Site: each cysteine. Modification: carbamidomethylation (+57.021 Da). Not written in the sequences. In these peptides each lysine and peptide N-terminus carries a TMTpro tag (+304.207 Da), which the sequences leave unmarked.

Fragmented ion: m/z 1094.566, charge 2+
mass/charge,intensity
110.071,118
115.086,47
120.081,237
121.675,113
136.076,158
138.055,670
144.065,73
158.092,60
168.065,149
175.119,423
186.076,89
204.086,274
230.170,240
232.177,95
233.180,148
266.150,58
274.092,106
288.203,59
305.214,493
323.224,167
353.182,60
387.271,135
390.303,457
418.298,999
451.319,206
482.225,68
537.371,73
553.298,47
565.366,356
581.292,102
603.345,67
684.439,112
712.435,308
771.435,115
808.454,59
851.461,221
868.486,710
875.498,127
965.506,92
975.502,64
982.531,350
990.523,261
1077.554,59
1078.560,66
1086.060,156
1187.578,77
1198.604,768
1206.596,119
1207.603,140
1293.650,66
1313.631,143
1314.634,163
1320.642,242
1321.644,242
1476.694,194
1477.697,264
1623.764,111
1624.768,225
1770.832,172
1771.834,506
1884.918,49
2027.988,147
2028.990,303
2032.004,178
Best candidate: IFFYDSENPPASEVLR
ID confidence: secure
Formula: C95[13C]7H151N21[15N]2O30 | Theoretical neutral mass: 2187.1173 Da | Share of listed intensity explained: 68% | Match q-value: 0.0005 | Protein match: Serum paraoxonase/arylesterase 1 (PON1, P27169) | Protein's organism: Homo sapiens
Peak annotations: 120.08 -> imm(F); 136.08 -> imm(Y); 158.09 -> y1-NH3; 175.12 -> y1; 266.15 -> int PPA; 288.20 -> y2; 305.21 -> cleaved tag; 353.18 -> int PPAS; 387.27 -> y3; 390.30 -> a1; 418.30 -> b1; 482.23 -> int PPASE; 537.37 -> a2; 565.37 -> b2; 581.29 -> int PPASEV; 603.35 -> y5; 684.44 -> a3; 712.44 -> b3; 771.44 -> y7; 851.46 -> y8-NH3; 868.49 -> y8; 875.50 -> b4; 965.51 -> y9-NH3; 982.53 -> y9; 990.52 -> b5; 1077.55 -> b6; 1078.56 -> b6 isotope; 1086.06 -> p-NH3²⁺; 1198.60 -> y11; 1206.60 -> b7; 1207.60 -> b7 isotope; 1313.63 -> y12; 1314.63 -> y12 isotope; 1320.64 -> b8; 1321.64 -> b8 isotope; 1476.69 -> y13; 1477.70 -> y13 isotope; 1623.76 -> y14; 1770.83 -> y15

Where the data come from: The sample was taken from Homo sapiens. Proteins were subjected to digestion with trypsin. Spectra from Orbitrap Exploris 480, fragmentation method HCD.